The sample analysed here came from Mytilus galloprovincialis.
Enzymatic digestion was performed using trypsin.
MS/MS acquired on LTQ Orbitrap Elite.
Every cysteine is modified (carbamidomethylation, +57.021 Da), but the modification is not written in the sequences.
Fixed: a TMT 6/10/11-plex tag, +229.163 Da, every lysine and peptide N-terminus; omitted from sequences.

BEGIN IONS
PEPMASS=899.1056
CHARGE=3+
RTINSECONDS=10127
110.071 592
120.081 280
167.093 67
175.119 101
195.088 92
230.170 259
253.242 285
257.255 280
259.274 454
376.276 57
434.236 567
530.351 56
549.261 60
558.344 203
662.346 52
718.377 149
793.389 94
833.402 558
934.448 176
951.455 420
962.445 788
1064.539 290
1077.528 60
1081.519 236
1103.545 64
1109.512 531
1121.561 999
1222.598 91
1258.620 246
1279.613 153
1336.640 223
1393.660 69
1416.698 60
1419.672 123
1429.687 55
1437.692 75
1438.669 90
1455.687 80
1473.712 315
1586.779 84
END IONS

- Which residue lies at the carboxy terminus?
  R, arginine.

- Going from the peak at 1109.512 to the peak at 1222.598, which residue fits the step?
  Delta = 113.086; match: leucine or isoleucine (L/I) (residue mass 113.084).

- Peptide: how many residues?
  Its length is 23 residues.

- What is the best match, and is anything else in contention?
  {"TNLCDEFLGGTHGLGTMLDGTTR": "99%"}

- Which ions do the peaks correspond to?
  175.119 = y1, 434.236 = y4, 549.261 = y5, 662.346 = y6, 793.389 = y7, 951.455 = y9, 1064.539 = y10, 1121.561 = y11, 1258.620 = y12, 1416.698 = y14, 1473.712 = y15, 558.344 = b3, 718.377 = b4, 833.402 = b5, 962.445 = b6, 1109.512 = b7, 1222.598 = b8, 1279.613 = b9, 1336.640 = b10, 1437.692 = b11, 1103.545 = y11-H2O, 1455.687 = y15-H2O, 1419.672 = b11-H2O, 530.351 = a3, 934.448 = a6, 1081.519 = a7, 167.093 = int(HG-CO), 195.088 = int(HG), 110.071 = immonium H, 120.081 = immonium F, 230.170 = intact tag

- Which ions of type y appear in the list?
  y1, y4, y5, y6, y7, y9, y10, y11, y12, y14 and y15.

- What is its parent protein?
  S-(Hydroxymethyl)glutathione dehydrogenase / alcohol dehydrogenase (MGAL_10B088036, A0A8B6D7G1), residues 111 to 133.